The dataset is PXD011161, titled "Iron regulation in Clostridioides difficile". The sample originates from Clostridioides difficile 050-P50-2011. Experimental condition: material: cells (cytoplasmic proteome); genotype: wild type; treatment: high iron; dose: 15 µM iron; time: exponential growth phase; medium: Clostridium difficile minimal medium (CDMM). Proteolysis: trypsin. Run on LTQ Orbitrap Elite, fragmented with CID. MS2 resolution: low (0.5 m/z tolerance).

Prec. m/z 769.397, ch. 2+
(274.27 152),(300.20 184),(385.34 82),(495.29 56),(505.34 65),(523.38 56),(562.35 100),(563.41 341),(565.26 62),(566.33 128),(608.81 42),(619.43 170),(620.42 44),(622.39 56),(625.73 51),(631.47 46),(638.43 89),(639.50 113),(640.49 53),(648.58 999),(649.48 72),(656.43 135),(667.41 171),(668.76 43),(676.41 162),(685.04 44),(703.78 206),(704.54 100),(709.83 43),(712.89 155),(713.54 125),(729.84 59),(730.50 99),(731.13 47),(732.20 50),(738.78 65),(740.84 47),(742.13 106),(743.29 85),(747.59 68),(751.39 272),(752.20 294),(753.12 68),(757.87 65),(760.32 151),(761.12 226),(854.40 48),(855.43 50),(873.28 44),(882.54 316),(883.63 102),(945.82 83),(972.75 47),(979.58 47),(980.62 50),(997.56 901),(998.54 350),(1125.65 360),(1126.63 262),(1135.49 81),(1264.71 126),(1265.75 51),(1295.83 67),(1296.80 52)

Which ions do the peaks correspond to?
| m/z | ion |
|---|---|
| 274.27 | y2 +VR |
| 566.33 | y4 +YE |
| 667.41 | y5 +T |
| 882.54 | y7 +NT |
| 997.56 | y8 +D |
| 1125.65 | y9 +K |
| 563.41 | y9 2+ |
| 1295.83 | y11 +GL |
| 648.58 | y11 2+ |
| 712.89 | y12 2+ +E |
| 300.20 | b3 +IEG |
| 656.43 | b6 +LKD |
| 1135.49 | b10 |
| 1264.71 | b11 +E |
| 751.39 | y6-NH3 |
| 979.58 | y8-H2O |
| 523.38 | b5-H2O |
| 638.43 | b6-H2O |
| 854.40 | b8-NH3 |
| 385.34 | a4 or y3-H2O |
| 639.50 | b6-NH3 or y11-H2O 2+ |
| 760.32 | p-H2O 2+ |
| 883.63 | y7 isotope |
| 998.54 | y8 isotope |
| 1126.63 | y9 isotope |
| 1265.75 | b11 isotope |
| 1296.80 | y11 isotope |

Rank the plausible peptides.
IEGLKDNTTYEVR
How sure: firm, 99%

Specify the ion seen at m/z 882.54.
m/z: 882.54 | Ion: y7 | Description: the last 7 residues (NTTYEVR), charge 1+

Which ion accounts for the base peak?
The ion at m/z 648.58 is y11 2+, corresponding to the last 11 residues (GLKDNTTYEVR), charge 2+.